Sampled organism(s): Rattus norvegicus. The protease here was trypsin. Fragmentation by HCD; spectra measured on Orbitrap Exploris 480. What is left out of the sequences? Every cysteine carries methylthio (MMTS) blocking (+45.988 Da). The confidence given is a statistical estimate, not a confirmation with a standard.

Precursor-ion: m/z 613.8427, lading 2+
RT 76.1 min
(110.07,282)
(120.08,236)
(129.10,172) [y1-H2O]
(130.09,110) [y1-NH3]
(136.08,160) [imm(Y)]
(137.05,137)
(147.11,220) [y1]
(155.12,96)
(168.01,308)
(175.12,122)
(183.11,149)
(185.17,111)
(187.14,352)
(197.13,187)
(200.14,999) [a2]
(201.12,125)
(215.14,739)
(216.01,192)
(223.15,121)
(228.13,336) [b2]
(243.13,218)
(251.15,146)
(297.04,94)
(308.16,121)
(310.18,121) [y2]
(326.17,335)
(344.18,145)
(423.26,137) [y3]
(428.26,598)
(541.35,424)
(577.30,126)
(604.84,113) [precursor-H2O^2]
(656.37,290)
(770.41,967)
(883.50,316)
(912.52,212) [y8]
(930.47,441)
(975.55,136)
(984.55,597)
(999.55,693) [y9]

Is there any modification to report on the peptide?
No modification to report.

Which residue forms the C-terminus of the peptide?
Lysine (K)

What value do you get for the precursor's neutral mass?
Computed: 1225.671 Da. Method: (m/z − 1.00728) × 2.

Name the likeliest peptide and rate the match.
NLSGGYLVLYK
How sure: high

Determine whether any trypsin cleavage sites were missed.
Missed cleavages: none.

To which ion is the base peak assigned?
It is a2 at m/z 200.14: the first 2 residues (NL), charge 1+, minus CO.